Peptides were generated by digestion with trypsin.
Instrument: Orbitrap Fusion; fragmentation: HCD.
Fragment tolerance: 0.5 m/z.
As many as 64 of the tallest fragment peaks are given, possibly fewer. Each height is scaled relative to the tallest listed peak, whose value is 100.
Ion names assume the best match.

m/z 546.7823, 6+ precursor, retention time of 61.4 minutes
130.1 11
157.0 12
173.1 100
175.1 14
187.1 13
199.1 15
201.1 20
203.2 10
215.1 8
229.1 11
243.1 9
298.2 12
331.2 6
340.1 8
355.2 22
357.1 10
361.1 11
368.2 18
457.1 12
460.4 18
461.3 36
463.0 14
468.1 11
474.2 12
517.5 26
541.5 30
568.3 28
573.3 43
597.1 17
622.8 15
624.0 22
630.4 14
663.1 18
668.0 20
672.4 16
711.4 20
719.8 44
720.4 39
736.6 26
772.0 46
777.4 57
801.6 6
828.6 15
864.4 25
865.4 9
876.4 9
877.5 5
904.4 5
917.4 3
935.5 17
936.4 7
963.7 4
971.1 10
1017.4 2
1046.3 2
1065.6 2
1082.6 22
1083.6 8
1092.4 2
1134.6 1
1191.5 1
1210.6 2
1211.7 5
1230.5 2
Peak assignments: 157.0 y1-H2O, 175.1 y1, 215.1 a2, 243.1 b2, 368.2 y5(2+), 461.3 y7(2+) or y3-NH3, 568.3 y9(2+), 622.8 b10(2+), 668.0 y11(2+), 672.4 b11(2+), 736.6 b12(2+), 772.0 b13(2+), 801.6 y14-H2O(2+), 828.6 b14(2+), 971.1 b17(2+), 1017.4 y8-NH3
Suggested sequence: LEALHERHEEVQALLGDAQTIADQERFR isolated at M+1 (90%)
Molecular formula: C140H224N44O47 | Calculated mass: 3273.6491 Da | Explained intensity: 27%